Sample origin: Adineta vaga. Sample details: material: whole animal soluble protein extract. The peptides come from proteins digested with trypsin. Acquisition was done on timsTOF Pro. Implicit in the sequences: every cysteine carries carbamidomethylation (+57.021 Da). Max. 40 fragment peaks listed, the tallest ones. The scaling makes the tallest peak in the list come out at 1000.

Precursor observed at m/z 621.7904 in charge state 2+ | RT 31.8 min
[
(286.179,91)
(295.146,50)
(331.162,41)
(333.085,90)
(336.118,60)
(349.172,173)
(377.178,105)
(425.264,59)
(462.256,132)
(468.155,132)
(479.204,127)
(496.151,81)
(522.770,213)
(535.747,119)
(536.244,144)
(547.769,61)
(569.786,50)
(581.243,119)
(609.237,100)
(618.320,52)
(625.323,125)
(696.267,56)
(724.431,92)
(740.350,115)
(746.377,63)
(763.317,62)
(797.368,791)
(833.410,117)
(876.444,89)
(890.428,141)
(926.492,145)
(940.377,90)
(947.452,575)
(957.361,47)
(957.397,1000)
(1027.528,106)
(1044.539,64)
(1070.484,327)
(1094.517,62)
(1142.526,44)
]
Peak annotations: 286.179 (b3), 331.162 (y3-H2O), 333.085 (internal-CGD), 336.118 (internal-GDY), 349.172 (y3), 462.256 (y4), 479.204 (y8++), 496.151 (internal-CGDY), 535.747 (y9++), 536.244 (y9++ isotope), 625.323 (y5), 740.350 (y6), 763.317 (b7-H2O), 797.368 (y7), 940.377 (y8-NH3), 957.397 (y8), 1070.484 (y9)
Top candidate: TAICGDYISDK
Probability: 0.50
Alternatives: TAICGDYLSDK (prob. 0.50)
Mass alone cannot separate the I and L versions.
Measured neutral mass: 1241.566 Da